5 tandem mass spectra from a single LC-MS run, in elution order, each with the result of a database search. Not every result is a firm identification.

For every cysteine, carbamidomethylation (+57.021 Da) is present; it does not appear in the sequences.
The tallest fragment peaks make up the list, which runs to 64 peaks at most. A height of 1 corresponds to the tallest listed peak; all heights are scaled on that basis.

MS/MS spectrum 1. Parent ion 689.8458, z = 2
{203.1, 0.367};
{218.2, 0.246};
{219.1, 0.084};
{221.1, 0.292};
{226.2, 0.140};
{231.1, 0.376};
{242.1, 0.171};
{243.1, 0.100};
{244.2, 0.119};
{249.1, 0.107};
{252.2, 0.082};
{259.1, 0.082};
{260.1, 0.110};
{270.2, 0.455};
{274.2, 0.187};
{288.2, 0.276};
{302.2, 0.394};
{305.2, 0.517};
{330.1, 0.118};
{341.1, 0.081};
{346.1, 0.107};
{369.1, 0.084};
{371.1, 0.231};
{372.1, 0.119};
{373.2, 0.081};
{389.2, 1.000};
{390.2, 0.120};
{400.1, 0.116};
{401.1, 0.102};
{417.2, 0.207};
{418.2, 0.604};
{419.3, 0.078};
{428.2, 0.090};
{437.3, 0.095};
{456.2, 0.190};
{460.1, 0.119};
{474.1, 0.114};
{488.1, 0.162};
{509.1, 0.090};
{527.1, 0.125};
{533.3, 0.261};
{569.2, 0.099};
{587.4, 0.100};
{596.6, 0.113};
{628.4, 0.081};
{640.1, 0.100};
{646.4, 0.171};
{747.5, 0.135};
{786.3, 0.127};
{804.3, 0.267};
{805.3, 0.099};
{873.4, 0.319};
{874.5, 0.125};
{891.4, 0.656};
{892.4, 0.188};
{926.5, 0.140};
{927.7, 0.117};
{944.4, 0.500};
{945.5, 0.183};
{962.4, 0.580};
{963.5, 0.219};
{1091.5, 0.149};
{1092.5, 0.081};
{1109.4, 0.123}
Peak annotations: [(218.2, "y2"), (242.1, "a3"), (252.2, "b3-H2O"), (270.2, "b3"), (288.2, "y3-NH3"), (305.2, "y3"), (389.2, "a4"), (400.1, "y4-H2O or b4-NH3"), (417.2, "b4"), (418.2, "y4"), (419.3, "y4 M+1"), (488.1, "b5"), (533.3, "y5"), (628.4, "y6-H2O"), (646.4, "y6"), (747.5, "y7"), (804.3, "y8"), (805.3, "y8 M+1"), (891.4, "y9"), (892.4, "y9 M+1"), (962.4, "y10"), (963.5, "y10 M+1"), (1109.4, "y11")]
Proposed sequence: DAT(-h2o)FASGTLDLSAK
Probability: 60%
Lower-ranked matches: D(-h2o)ATFASGTLDLSAK - 15%; something else - 25%
The peaks do not settle the modification site.

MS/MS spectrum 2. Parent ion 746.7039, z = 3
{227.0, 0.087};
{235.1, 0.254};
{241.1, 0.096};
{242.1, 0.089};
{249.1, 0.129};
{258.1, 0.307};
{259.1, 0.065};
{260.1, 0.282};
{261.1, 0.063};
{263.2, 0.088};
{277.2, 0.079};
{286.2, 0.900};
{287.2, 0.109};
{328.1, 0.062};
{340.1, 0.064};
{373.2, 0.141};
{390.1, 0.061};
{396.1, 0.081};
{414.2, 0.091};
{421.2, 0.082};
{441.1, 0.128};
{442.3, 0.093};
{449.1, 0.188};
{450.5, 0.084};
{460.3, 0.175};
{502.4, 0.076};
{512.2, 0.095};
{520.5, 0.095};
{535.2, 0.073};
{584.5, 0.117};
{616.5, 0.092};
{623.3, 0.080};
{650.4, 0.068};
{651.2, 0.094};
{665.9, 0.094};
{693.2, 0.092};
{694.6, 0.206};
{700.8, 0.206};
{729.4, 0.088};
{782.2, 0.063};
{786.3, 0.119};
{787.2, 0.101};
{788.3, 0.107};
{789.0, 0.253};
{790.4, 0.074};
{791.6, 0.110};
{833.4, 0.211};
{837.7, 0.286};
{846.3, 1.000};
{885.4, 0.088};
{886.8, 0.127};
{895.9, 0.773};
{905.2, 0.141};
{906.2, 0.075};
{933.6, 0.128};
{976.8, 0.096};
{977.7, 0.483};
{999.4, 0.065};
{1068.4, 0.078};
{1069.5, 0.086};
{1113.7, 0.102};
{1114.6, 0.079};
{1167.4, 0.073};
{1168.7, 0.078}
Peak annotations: [(258.1, "a3"), (260.1, "y2"), (286.2, "b3"), (373.2, "y3"), (421.2, "a4"), (449.1, "b4"), (460.3, "y4"), (623.3, "y5"), (694.6, "y11^2+"), (786.3, "y6"), (788.3, "y13^2+"), (833.4, "b8-H2O"), (846.3, "y14^2+"), (885.4, "y7"), (895.9, "y15^2+"), (933.6, "b16^2+"), (1113.7, "y9"), (1114.6, "y9 M+1")]
Proposed sequence: DGLYVN(deam)GMHHDLVYYSLLK
Probability: 60%
Lower-ranked matches: something else - 40%

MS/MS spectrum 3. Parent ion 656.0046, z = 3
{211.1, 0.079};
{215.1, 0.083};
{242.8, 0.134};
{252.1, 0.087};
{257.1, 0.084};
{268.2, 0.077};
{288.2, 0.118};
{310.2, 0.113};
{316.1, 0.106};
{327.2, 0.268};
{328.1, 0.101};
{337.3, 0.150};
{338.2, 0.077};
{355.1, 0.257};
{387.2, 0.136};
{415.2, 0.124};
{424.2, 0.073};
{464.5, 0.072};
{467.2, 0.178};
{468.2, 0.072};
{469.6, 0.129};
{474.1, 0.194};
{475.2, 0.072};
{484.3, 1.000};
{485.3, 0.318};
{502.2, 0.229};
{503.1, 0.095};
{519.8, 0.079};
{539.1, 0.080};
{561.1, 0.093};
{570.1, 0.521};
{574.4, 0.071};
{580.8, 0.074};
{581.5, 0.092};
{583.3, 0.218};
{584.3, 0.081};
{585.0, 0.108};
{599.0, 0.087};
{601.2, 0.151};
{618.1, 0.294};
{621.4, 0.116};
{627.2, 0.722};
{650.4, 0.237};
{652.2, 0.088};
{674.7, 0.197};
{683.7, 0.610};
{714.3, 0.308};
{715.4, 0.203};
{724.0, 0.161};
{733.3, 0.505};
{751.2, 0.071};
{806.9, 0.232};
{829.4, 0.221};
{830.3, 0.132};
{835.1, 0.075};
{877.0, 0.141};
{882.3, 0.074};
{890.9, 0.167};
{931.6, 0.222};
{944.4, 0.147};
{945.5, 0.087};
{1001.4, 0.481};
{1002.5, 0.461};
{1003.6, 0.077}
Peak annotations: [(215.1, "b2"), (242.8, "y4^2+"), (257.1, "y2-NH3"), (355.1, "b4"), (387.2, "y3"), (467.2, "y4-NH3"), (468.2, "y4-NH3 M+1"), (474.1, "a5 or b10-H2O^2+"), (484.3, "y4"), (485.3, "y4 M+1"), (502.2, "b5"), (503.1, "b5 M+1"), (570.1, "y10^2+"), (583.3, "y5"), (584.3, "y5 M+1"), (601.2, "b6"), (627.2, "b13^2+ or y12^2+"), (683.7, "y13^2+ or b14-H2O^2+"), (714.3, "b7 or y6"), (724.0, "y14-H2O^2+"), (733.3, "y14^2+"), (806.9, "y15^2+"), (829.4, "y7"), (830.3, "y7 M+1"), (835.1, "y16^2+"), (944.4, "y8"), (945.5, "y8 M+1"), (1001.4, "y9")]
Proposed sequence: DVT(-h2o)GFVLGGHGDDMVPLVR
Probability: 70%
Lower-ranked matches: D(-h2o)VTGFVLGGHGDDMVPLVR - 15%; something else - 15%
The peaks do not settle the modification site.

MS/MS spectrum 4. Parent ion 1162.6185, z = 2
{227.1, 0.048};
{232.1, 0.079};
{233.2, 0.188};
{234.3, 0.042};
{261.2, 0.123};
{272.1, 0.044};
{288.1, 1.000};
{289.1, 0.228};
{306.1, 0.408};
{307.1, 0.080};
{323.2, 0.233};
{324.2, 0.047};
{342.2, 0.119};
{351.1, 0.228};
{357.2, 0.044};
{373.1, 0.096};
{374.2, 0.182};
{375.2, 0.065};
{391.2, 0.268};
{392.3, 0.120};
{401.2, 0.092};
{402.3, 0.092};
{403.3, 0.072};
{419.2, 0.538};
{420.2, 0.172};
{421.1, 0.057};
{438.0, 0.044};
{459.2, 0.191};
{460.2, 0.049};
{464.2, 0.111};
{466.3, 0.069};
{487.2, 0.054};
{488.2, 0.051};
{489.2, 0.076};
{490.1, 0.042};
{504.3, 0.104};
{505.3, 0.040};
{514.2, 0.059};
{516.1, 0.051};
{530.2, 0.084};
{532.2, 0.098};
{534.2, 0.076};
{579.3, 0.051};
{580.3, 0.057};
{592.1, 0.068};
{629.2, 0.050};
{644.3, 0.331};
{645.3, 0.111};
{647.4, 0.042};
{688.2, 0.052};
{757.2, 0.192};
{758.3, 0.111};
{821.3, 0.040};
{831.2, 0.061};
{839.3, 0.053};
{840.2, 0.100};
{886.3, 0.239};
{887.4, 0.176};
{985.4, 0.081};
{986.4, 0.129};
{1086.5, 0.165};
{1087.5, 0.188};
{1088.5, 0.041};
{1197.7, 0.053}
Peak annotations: no ion series assigned
Proposed sequence: none found

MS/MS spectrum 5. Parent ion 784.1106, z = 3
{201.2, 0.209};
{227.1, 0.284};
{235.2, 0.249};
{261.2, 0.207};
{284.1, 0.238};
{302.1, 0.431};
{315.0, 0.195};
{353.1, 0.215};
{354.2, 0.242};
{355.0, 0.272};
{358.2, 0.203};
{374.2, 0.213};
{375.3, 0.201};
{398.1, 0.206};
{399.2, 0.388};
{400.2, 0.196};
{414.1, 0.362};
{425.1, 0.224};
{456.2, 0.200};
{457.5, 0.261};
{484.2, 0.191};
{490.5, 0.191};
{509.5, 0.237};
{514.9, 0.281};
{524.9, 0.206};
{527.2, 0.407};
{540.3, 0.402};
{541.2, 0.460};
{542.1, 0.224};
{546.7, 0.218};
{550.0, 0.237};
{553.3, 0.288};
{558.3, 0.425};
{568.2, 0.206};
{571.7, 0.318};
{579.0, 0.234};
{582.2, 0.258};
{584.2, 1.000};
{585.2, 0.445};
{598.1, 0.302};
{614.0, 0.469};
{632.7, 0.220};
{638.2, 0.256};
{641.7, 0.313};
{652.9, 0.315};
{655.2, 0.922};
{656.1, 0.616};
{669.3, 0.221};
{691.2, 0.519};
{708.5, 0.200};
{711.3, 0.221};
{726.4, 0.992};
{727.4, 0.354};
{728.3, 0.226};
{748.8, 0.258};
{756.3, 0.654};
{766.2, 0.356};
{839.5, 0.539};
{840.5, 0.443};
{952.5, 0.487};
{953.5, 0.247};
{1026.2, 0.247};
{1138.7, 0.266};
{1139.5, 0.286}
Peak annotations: no ion series assigned
Proposed sequence: no peptide assigned

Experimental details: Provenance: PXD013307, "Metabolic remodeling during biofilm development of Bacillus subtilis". The sample material stems from Bacillus subtilis subsp. subtilis NCIB 3610 = ATCC 6051 = DSM 10. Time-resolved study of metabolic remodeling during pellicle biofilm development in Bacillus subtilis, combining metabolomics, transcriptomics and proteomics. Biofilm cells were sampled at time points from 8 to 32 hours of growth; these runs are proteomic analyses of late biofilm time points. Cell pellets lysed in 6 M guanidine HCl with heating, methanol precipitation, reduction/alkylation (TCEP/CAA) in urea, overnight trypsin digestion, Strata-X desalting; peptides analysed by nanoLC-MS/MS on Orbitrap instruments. Conditions of this sample: strain: NCIB 3610; material: pellicle biofilm cells; time: 32 h. Proteolysis was carried out with trypsin. Dissociation method: HCD. Fragment masses are of low resolution, good to about 0.5 m/z.